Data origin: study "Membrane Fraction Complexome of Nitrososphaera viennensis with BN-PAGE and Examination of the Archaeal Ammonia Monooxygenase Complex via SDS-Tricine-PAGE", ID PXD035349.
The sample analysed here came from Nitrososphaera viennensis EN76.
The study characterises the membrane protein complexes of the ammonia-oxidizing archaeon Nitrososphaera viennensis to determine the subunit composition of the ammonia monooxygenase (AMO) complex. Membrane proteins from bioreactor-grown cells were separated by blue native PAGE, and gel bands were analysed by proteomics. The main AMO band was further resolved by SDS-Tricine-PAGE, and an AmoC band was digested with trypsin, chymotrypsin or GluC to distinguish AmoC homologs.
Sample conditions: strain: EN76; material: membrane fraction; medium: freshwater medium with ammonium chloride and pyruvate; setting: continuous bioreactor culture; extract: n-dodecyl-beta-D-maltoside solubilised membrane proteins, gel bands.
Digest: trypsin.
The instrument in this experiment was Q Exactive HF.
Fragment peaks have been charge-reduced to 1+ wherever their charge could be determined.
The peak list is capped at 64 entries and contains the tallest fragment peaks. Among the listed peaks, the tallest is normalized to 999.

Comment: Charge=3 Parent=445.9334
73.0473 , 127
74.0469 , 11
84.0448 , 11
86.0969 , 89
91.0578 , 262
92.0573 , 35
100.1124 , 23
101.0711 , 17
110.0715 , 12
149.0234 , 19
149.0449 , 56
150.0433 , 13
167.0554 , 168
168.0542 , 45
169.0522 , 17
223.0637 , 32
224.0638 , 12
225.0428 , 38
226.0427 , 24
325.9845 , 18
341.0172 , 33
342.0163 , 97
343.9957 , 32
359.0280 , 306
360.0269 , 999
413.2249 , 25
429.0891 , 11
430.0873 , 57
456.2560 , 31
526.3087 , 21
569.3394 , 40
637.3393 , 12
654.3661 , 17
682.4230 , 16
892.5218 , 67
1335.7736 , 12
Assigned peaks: 413.2249 y3 +HTR, 526.3087 y4 +I, 654.3661 y5 +Q, 456.2560 b4, 569.3394 b5 +I, 682.4230 b6 +L, 637.3393 y5-NH3, 84.0448 immonium E-H2O, 86.0969 immonium L/I, 101.0711 immonium Q, 110.0715 immonium H
ID: GRLEILQIHTR
Reliability: 0.90
Share of listed intensity explained: 10%; Backbone bonds with an ion: 5 of 10; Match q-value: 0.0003